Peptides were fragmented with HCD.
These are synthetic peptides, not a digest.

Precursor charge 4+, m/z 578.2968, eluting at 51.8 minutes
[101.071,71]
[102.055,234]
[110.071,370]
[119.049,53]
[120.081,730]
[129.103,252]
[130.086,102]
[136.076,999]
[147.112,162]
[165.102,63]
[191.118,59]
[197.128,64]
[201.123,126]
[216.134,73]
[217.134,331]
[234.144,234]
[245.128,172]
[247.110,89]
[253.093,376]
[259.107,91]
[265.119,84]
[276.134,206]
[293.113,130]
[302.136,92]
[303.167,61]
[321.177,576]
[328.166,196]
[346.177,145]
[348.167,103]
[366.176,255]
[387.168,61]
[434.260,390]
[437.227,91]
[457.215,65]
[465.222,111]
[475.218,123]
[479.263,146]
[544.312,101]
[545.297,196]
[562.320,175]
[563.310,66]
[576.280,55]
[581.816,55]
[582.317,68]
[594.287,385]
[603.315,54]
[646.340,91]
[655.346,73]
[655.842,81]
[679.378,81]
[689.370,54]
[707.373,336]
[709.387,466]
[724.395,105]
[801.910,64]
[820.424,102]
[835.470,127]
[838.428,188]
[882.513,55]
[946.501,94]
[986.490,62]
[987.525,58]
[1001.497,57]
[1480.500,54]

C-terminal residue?
The residue is lysine (K).

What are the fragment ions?
101.071 -> imm(Q), 102.055 -> imm(E), 110.071 -> imm(H), 120.081 -> imm(F), 129.103 -> y1-H2O, 130.086 -> y1-NH3, 136.076 -> imm(Y), 147.112 -> y1, 201.123 -> int(IS), 216.134 -> y2-H2O, 217.134 -> int(PF-CO), 234.144 -> y2, 245.128 -> int(PF), 253.093 -> b2, 265.119 -> int(EY-CO), 276.134 -> int(FQ), 293.113 -> int(EY), 303.167 -> y3-H2O, 321.177 -> y3, 328.166 -> int(PFT-H2O), 346.177 -> int(PFT), 348.167 -> b3-H2O, 366.176 -> b3, 434.260 -> y4, 437.227 -> b11+++, 475.218 -> int(PFTE), 479.263 -> b4, 544.312 -> y5-H2O, 545.297 -> y5-NH3, 562.320 -> y5, 576.280 -> b5-H2O, 581.816 -> b10-H2O++, 582.317 -> b10-H2O++ iso1, 594.287 -> b5, 646.340 -> b11-H2O++, 655.346 -> b11++, 655.842 -> b11++ iso1, 679.378 -> a6, 689.370 -> b6-H2O, 707.373 -> b6, 709.387 -> y6, 820.424 -> y7-H2O, 835.470 -> b7, 838.428 -> y7, 986.490 -> b16-H2O++, 1001.497 -> y8

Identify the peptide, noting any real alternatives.
HDLLDLKPFTEYEFQISSK
ID confidence: almost certain
Could also be: none in contention

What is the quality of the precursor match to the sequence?
Theoretical m/z = 578.2968, thus error = +0.1 ppm.